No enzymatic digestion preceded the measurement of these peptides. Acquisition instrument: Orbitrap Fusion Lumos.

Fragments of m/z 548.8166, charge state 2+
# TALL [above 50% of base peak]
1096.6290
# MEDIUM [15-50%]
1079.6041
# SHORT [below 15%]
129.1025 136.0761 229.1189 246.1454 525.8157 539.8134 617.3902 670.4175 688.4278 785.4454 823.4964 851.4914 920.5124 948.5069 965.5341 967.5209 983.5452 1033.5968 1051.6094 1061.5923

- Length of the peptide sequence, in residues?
  Residues: 9.

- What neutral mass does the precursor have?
  Mass (neutral) 1095.619 Da, computed as (m/z − 1.00728) × 2.

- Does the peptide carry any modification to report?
  No reportable modification.

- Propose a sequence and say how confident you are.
  KRFGKAYNL, 99%

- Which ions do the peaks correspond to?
  1096.6290 → p
851.4914 → b7
965.5341 → b8
948.5069 → b8-NH3
823.4964 → a7
688.4278 → b6
617.3902 → b5
246.1454 → y2
539.8134 → p-H2O++
670.4175 → b6-H2O
136.0761 → imm Y
229.1189 → y2-NH3